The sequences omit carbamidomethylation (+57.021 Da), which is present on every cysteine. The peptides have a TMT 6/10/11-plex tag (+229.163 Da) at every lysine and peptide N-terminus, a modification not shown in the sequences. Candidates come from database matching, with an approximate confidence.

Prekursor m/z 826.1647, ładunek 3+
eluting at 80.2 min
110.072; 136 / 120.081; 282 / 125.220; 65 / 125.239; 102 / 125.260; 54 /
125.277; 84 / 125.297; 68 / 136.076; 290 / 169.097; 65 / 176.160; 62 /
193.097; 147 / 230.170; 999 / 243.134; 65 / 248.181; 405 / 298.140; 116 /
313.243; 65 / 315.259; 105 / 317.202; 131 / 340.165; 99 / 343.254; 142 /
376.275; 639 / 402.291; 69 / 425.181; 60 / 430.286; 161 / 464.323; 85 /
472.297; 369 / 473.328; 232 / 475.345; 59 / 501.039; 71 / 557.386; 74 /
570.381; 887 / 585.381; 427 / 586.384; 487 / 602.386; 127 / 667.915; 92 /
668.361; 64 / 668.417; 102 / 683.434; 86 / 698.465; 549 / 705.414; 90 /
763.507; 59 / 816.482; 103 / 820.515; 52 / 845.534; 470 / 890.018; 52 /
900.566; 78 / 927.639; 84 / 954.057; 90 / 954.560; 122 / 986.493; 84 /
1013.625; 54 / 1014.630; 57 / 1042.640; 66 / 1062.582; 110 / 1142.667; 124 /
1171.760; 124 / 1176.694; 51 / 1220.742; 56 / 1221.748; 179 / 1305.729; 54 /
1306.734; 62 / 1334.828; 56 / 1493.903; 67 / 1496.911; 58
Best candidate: IEIIFPAEYPFKPPK (99%)
Mods: only the fixed ones | Error: -1.1 ppm | Explained intensity: 72% | Backbone bonds with an ion: 12 of 14 | Measured neutral mass: 2475.472 Da
Fragment ions: 230.170 -> intact tag, 570.381 -> y3, 376.275 -> y1, 698.465 -> b4, 586.384 -> y6++, 845.534 -> b5, 585.381 -> b3, 472.297 -> b2, 136.076 -> Y immonium, 120.081 -> F immonium, 473.328 -> y2, 343.254 -> b1, 602.386 -> int. PFK, 1171.760 -> y6, 1142.667 -> b8, 954.560 -> b12++ isotope, 298.140 -> int. PAE, 315.259 -> a1, 816.482 -> y10++, 668.417 -> y7++ isotope, 667.915 -> y7++, 954.057 -> b12++, 464.323 -> y4++, 927.639 -> y4, 557.386 -> a3, 243.134 -> int. EI, 169.097 -> int. PA, 1306.734 -> b9 isotope, 1014.630 -> b7 isotope, 1334.828 -> y7, 1013.625 -> b7, 1305.729 -> b9, 890.018 -> y11++

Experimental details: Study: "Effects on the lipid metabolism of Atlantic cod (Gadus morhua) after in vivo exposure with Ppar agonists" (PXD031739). Organism: Gadus morhua. The sample: material: liver. Protein digestion was performed with trypsin. Spectra from Q Exactive, fragmentation method HCD.